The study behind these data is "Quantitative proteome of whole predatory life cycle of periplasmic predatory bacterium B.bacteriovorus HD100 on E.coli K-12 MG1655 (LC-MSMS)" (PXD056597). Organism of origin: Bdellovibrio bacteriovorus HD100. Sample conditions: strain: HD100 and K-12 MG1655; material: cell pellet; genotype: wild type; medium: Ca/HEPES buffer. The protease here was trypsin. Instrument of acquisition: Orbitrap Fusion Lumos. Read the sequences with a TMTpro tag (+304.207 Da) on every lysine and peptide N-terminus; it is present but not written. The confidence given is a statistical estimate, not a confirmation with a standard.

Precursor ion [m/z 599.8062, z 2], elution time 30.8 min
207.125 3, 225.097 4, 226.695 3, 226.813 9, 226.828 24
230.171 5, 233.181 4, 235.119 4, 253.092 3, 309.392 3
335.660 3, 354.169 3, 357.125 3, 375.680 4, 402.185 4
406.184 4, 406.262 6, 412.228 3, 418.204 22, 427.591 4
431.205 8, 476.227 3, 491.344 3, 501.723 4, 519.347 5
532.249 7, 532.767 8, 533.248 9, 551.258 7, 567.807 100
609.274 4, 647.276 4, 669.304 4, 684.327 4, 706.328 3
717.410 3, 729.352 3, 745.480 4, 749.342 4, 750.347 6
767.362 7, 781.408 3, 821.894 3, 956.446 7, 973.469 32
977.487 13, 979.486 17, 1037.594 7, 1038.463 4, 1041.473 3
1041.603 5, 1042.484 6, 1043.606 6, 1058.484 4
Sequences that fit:
1. TLM[Oxidation]DNER, 90%
Formula: C42[13C]7H84N12[15N]2O18S | Matched intensity: 34% | Cleavages seen: 3 of 6 | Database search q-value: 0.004 | Observed mass: 1197.598 Da | Order taken from the database: M3-D4, N5-R7
Fragment matches:
| m/z | ion |
|---|---|
| 418.204 | y3 |
| 406.262 | b1 |
| 519.347 | b2 |
| 781.408 | b4 |
| 729.352 | y6-CH4SO |
| 717.410 | b4-CH4SO |
| 491.344 | a2 |
| 567.807 | precursor-CH4SO++ |